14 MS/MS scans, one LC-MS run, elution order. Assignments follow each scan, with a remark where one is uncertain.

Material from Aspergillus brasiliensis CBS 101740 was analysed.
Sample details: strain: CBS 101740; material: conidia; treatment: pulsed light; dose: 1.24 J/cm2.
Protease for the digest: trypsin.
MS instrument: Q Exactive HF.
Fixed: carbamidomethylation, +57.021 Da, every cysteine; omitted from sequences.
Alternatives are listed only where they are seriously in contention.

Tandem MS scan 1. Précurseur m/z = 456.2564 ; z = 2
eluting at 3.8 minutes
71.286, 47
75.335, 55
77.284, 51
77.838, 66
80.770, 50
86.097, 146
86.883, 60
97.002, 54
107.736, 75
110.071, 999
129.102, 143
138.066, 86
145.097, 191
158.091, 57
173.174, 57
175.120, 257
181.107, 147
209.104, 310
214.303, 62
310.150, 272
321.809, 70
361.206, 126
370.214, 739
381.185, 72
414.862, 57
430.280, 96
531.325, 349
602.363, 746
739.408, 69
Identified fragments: 175.120 is y1, 430.280 is y4, 531.325 is y5, 602.363 is y6, 739.408 is y7, 370.214 is y7^2+, 310.150 is b3, 381.185 is b4, 158.091 is y1-NH3, 361.206 is y7-H2O^2+, 145.097 is a2, 181.107 is int. AH-CO, 209.104 is int. AH, 110.071 is imm(H)
ID: TAHATGVVR
Match confidence: 99%
Also possible: none
Modified residues: none

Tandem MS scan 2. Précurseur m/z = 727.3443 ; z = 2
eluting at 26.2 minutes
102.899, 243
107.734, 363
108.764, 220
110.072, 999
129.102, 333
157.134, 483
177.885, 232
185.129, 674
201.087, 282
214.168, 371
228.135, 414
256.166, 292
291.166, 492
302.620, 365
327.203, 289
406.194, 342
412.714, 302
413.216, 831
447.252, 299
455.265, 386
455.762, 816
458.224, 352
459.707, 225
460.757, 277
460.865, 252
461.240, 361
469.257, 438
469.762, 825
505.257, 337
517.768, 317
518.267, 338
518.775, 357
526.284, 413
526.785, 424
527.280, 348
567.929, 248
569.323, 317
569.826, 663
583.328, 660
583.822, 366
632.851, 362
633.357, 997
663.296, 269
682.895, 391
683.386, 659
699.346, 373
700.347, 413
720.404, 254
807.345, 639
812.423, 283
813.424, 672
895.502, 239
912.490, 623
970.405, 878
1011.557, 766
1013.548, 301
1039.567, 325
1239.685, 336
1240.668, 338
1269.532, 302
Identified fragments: 461.240 is y4, 663.296 is y6, 807.345 is y8, 970.405 is y9, 185.129 is b2, 256.166 is b3, 129.102 is y1-H2O, 157.134 is a2
ID: ALAEVYGSSDGQEK
Match confidence: 90%
Also possible: none
Modified residues: none

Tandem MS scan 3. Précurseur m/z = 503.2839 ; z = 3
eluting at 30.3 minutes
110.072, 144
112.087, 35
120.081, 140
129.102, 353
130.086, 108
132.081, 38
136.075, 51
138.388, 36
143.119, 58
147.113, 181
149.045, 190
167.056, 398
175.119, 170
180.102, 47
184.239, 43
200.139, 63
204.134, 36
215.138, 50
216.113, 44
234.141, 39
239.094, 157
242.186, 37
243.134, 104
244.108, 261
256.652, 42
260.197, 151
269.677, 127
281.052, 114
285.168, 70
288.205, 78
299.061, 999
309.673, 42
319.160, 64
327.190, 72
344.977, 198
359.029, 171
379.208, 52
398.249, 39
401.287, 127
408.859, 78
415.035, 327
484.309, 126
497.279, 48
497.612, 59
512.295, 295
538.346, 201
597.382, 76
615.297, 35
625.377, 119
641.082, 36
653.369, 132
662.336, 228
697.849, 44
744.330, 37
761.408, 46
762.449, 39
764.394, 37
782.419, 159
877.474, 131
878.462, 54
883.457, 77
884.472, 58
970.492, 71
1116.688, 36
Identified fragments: 175.119 is y1, 288.205 is y2, 401.287 is y3, 538.346 is y4, 269.677 is y4^2+, 653.369 is y5, 327.190 is y5^2+, 782.419 is y6, 883.457 is y7, 285.168 is b2, 398.249 is b3, 512.295 is b4, 256.652 is b4^2+, 625.377 is b5, 970.492 is b8, 764.394 is y6-H2O, 597.382 is a5, 497.279 is precursor-H2O^3+, 497.612 is precursor-NH3^3+, 110.072 is imm(H), 112.087 is imm(R-NH3)
ID: RQLNLTEDHLLR
Match confidence: 99%
Also possible: none
Modified residues: none

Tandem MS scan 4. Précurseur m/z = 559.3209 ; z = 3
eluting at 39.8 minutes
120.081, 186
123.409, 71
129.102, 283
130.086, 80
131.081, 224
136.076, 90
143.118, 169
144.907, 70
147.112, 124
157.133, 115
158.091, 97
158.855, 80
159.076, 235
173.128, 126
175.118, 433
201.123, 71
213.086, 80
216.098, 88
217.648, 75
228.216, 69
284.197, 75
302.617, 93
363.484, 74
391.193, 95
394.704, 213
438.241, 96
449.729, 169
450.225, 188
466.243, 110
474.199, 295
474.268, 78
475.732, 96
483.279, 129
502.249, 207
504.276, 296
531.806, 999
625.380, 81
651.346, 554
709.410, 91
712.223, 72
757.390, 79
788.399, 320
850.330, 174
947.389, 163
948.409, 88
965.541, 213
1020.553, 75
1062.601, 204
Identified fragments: 175.118 is y1, 625.380 is y5, 483.279 is y8^2+, 1062.601 is y9, 531.806 is y9^2+, 159.076 is b2, 158.091 is y1-NH3, 131.081 is a2, 284.197 is int. GLL
ID: SATGLLAPPDKSLLHR
Match confidence: 90%
Also possible: none
Modified residues: none

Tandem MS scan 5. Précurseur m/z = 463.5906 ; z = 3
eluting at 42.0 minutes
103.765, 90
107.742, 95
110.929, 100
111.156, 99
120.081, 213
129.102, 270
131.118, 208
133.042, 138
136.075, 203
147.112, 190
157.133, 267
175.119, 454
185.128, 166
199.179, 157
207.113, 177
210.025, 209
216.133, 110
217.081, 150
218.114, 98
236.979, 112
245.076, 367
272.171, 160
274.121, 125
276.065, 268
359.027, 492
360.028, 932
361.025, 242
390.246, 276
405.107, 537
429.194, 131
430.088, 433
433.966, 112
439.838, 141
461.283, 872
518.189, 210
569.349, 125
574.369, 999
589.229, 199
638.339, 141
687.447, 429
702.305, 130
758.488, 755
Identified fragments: 175.119 is y1, 390.246 is y3, 461.283 is y4, 574.369 is y5, 687.447 is y6, 758.488 is y7, 638.339 is y11^2+, 274.121 is b2, 518.189 is b4, 702.305 is b6, 405.107 is int. CDE, 429.194 is int. DEIA, 133.042 is imm(C(cam))
ID: ICDEIAIIASKR
Match confidence: 99%
Also possible: none
Modified residues: only the fixed ones

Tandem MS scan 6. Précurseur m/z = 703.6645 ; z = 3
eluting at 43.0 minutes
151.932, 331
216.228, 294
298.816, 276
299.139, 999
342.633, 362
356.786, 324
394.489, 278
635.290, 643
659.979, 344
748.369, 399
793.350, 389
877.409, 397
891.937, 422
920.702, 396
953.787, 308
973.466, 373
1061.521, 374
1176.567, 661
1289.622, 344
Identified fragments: 635.290 is y5, 748.369 is y6, 877.409 is y7, 1061.521 is y9, 1176.567 is y10, 891.937 is y16^2+, 973.466 is y17^2+, 299.139 is a2
ID: YYGGNQHIDAIELTCQAR
Match confidence: 90%
Also possible: none
Modified residues: only the fixed ones

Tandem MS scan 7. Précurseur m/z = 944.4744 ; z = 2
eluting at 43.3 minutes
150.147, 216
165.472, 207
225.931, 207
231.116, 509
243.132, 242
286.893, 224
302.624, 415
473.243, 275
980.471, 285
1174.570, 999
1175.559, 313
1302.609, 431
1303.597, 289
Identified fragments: 980.471 is y8, 1174.570 is y10, 1302.609 is y11, 231.116 is b2, 473.243 is b4, 243.132 is int. IE
ID: MVIEIQGHSDYQQAIR
Match confidence: 90%
Also possible: none
Modified residues: none

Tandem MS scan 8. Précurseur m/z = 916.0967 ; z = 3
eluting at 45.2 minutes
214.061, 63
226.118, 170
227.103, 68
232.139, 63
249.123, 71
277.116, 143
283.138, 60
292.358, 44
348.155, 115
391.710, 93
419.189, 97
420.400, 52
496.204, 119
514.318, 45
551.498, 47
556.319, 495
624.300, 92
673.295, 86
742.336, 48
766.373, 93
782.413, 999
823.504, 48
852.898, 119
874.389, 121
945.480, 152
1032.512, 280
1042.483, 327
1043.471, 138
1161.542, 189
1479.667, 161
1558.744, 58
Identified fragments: 232.139 is y2, 556.319 is y5, 782.413 is y7, 391.710 is y7^2+, 945.480 is y8, 1032.512 is y9, 1161.542 is y10, 1479.667 is y14, 852.898 is y16^2+, 277.116 is b2, 348.155 is b3, 419.189 is b4, 874.389 is b8, 1042.483 is b10, 1043.471 is y20-NH3^2+, 742.336 is b7-NH3, 249.123 is a2, 226.118 is int. PQ, 227.103 is int. PE, 283.138 is int. PQG, 496.204 is int. PDDPA
ID: FEAAKPDDPAPQGGGFESYPEPVQGR
Match confidence: 90%
Also possible: none
Modified residues: none

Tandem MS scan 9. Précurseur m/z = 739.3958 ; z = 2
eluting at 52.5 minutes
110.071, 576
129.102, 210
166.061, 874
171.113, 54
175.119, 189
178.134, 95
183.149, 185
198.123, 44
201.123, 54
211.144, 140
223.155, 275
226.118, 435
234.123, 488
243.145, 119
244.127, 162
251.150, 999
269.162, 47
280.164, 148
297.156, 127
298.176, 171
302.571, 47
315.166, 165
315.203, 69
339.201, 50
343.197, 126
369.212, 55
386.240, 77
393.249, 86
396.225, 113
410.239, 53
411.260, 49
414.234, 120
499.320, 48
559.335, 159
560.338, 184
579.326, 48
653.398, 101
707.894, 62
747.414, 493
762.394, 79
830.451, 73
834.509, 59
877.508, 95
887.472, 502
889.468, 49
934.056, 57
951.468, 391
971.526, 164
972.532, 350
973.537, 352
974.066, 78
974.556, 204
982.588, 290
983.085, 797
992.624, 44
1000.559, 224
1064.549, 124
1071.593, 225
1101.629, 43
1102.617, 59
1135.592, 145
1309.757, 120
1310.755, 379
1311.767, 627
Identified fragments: 175.119 is y1, 579.326 is y5, 747.414 is y7, 951.468 is y9, 1064.549 is y10, 1135.592 is y11, 244.127 is b3, 343.197 is b4, 414.234 is b5, 830.451 is y8-CH4SO, 887.472 is y9-CH4SO, 1000.559 is y10-CH4SO, 1071.593 is y11-CH4SO, 226.118 is b3-H2O, 396.225 is b5-H2O, 315.203 is a4, 386.240 is a5
ID: GSVVAIGM(ox)PAGAYLR
Match confidence: 99%
Also possible: none
Modified residues: oxidation on M8

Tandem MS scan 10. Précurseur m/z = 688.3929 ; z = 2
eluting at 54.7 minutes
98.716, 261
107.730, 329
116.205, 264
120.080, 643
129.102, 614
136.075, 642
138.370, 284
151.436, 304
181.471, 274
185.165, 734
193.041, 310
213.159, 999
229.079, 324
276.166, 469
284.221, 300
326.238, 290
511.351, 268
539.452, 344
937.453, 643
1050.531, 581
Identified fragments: 276.166 is y2, 937.453 is y9, 1050.531 is y10, 213.159 is b2, 326.238 is b3, 185.165 is a2
ID: IVIISTTGLSDTR
Match confidence: 90%
Also possible: none
Modified residues: none

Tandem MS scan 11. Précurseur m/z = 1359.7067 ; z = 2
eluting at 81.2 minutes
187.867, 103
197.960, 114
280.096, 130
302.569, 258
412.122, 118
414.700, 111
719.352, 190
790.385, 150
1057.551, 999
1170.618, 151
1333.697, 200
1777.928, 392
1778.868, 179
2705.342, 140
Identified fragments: 719.352 is y7, 790.385 is y8, 1057.551 is y11, 1170.618 is y12, 1333.697 is y13, 1777.928 is y17
ID: AAQGQSGIVEPTFVYLPGIAGGEEISK
Match confidence: 60%
Also possible: none

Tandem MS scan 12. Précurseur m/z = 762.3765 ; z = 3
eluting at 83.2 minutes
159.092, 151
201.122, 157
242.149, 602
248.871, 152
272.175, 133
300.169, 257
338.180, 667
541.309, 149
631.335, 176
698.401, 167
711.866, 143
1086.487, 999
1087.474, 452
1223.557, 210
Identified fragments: 338.180 is y2, 1086.487 is y9, 1223.557 is y10, 242.149 is b3, 541.309 is b5, 272.175 is int. LW-CO, 300.169 is int. LW, 159.092 is imm(W)
ID: AGLLWIFNFHPSNSFTDYR
Match confidence: 90%
Also possible: none
Modified residues: none

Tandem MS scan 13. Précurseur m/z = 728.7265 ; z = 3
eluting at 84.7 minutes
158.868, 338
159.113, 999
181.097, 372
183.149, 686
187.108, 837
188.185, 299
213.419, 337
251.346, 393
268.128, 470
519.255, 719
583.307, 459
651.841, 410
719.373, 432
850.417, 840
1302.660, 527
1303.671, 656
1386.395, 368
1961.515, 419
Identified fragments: 519.255 is y4, 719.373 is y6, 850.417 is y7, 651.841 is y11^2+, 187.108 is b2, 159.113 is a2, 583.307 is int. PTSPTV
ID: SVIPTSPTVPLLEMTVWEGK
Match confidence: 90%
Also possible: none
Modified residues: none

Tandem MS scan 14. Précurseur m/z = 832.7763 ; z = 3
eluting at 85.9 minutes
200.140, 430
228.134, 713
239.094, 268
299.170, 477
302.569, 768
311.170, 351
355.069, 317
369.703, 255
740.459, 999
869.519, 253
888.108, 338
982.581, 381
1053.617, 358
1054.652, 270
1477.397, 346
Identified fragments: 740.459 is y7, 869.519 is y8, 982.581 is y9, 1053.617 is y10, 228.134 is b2, 299.170 is b3, 200.140 is a2, 311.170 is int. PNV
ID: NLAPTWEALANDFALEPNVVIAK
Match confidence: 90%
Also possible: none
Modified residues: none